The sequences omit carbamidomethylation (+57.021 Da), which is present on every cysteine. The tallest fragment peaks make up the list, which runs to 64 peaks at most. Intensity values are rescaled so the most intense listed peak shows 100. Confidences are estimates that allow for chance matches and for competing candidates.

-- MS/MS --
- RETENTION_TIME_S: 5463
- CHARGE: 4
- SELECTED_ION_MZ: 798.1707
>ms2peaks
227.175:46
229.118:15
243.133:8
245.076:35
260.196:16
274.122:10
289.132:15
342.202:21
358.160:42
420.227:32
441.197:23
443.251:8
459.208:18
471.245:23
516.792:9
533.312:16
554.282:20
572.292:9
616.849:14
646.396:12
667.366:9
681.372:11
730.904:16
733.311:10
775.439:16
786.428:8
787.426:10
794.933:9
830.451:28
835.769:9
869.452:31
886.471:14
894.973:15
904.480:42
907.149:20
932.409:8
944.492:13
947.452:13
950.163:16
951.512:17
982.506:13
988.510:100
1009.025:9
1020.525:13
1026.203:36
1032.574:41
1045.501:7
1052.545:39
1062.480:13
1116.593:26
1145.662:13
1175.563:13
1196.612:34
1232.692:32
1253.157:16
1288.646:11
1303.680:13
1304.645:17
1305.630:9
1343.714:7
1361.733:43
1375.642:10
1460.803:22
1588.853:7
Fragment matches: 260.196 [y2 +LK] | 420.227 [y3 +C] | 533.312 [y4 +L] | 646.396 [y5 +L] | 775.439 [y6 +E] | 904.480 [y7 +E] | 1032.574 [y8 +K] | 516.792 [y8^2] | 1145.662 [y9 +L] | 1232.692 [y10 +S] | 616.849 [y10^2] | 1361.733 [y11 +E] | 681.372 [y11^2] | 1460.803 [y12 +V] | 730.904 [y12^2] | 1588.853 [y13 +Q] | 794.933 [y13^2] | 830.451 [y14^2 +A] | 894.973 [y15^2 +E] | 951.512 [y16^2 +L] | 1009.025 [y17^2 +D] | 1052.545 [y18^2 +S] | 1116.593 [y19^2 +K] | 1196.612 [y20^2 +C] | 1253.157 [y21^2 +L] | 835.769 [y21^3] | 1303.680 [y22^2 +T] | 869.452 [y22^3] | 907.149 [y23^3 +L] | 950.163 [y24^3 +E] | 988.510 [y25^3 +D] | 1026.203 [y26^3 +L] | 227.175 [b2 +IL] | 342.202 [b3 +D] | 471.245 [b4 +E] | 1288.646 [b11] | 1343.714 [y11-H2O] | 786.428 [y13-NH3^2] | 667.366 [b6-H2O] | 443.251 [a4] | 229.118 [int(LD)] | 243.133 [int(EL)] | 245.076 [int(DE)] | 274.122 [int(LC)] | 289.132 [int(CK)] | 358.160 [int(LDE)] | 459.208 [int(DELT)]
Ranked matches:
* ILDELTLCKSDLEAQVESLKEELLCLK | 50%
* ILDELTLCKSDLEAQVESLKEELICLK | 50%
Measured neutral mass: 3188.654 Da

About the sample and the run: Species of origin: Homo sapiens. Conditions of this sample: material: hair. Digestion protease: trypsin. Instrument: Q Exactive (fragmentation by HCD).